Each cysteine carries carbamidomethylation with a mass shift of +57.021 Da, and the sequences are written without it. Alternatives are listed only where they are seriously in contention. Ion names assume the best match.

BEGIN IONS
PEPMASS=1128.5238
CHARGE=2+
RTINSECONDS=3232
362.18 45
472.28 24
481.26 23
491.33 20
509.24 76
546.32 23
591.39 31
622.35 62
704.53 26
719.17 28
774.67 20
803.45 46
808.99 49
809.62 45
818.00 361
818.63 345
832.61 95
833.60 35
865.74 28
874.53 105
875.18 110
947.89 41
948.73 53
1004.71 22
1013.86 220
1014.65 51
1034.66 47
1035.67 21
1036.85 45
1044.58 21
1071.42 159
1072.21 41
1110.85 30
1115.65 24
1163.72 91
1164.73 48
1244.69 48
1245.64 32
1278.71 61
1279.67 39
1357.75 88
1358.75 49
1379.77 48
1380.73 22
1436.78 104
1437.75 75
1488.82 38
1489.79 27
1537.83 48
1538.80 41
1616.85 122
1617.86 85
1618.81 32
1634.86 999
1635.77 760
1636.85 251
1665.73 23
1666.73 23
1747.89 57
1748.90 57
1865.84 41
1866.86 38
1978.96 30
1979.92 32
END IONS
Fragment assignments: 591.39 -> y5, 704.53 -> y6 +L, 832.61 -> y7 +K, 1034.66 -> y9 +SD, 1163.72 -> y10 +E, 1278.71 -> y11 +D, 1379.77 -> y12 +T, 1436.78 -> y13 +G, 719.17 -> y13^2, 1537.83 -> y14 +T, 1634.86 -> y15 +P, 818.00 -> y15^2, 1747.89 -> y16 +L, 874.53 -> y16^2, 1013.86 -> y18^2 +MF, 1071.42 -> y19^2 +D, 362.18 -> b3 +DDM, 509.24 -> b4 +F, 622.35 -> b5 +L, 1665.73 -> b15, 1865.84 -> b17 +AE, 1978.96 -> b18 +I, 1616.85 -> y15-18, 808.99 -> y15-18^2, 491.33 -> b4-18, 803.45 -> b7-17, 481.26 -> a4, 833.60 -> y7 iso1, 1035.67 -> y9 iso1, 1164.73 -> y10 iso1, 1279.67 -> y11 iso1, 1380.73 -> y12 iso1, 1437.75 -> y13 iso1, 1538.80 -> y14 iso1, 1635.77 -> y15 iso1, 1666.73 -> b15 iso1, 1748.90 -> y16 iso1, 1866.86 -> b17 iso1, 1979.92 -> b18 iso1
Peptide: DDMFLPTGTDESDKLAEIMK
Confidence: firm
PTMs: none
Elemental formula: C96H154N22O36S2
Calculated mass: 2255.0338 Da
Mass error: -0.3 ppm
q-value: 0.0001
Organism: Chlamydomonas reinhardtii
Measured neutral mass: 2255.033 Da

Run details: Taxonomy: Chlamydomonas reinhardtii. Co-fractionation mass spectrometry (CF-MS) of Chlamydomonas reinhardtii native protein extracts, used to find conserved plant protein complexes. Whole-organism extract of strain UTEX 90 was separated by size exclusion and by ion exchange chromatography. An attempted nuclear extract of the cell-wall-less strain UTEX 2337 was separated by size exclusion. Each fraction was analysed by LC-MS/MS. The sample: run type: fraction series; material: whole cells; fraction: 50. Proteolysis was carried out with trypsin. Fragmentation was done with CID. The fragment scans are low resolution (about ±0.5 m/z).